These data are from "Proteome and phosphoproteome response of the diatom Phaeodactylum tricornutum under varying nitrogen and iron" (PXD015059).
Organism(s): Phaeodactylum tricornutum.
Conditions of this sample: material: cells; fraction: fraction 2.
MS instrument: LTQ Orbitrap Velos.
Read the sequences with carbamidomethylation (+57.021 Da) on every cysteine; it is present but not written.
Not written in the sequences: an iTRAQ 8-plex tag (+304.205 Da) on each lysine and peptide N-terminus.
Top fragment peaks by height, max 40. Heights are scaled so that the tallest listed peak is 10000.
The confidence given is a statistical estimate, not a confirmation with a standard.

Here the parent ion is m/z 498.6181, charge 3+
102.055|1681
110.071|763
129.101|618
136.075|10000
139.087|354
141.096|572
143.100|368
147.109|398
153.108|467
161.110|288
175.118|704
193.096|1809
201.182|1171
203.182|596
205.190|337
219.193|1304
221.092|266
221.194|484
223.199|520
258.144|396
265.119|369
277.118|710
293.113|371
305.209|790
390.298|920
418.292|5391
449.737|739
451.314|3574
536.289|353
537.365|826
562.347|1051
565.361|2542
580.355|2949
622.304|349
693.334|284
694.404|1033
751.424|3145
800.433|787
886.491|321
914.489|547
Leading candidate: LFEGYEK
Reliability: confident
Mods: only the fixed ones | Calculated mass: 1492.8387 Da | Cleavages seen: 6 of 6 | Stretches of unproven order: none
Annotation:
451.314,y1
580.355,y2
800.433,y4
418.292,b1
565.361,b2
694.404,b3
751.424,b4
914.489,b5
562.347,y2-H2O
390.298,a1
537.365,a2
886.491,a5
193.096,int(GY-CO)
221.092,int(GY)
265.119,int(YE-CO)
277.118,int(FE)
293.113,int(YE)
102.055,imm E
136.075,imm Y
305.209,cleaved tag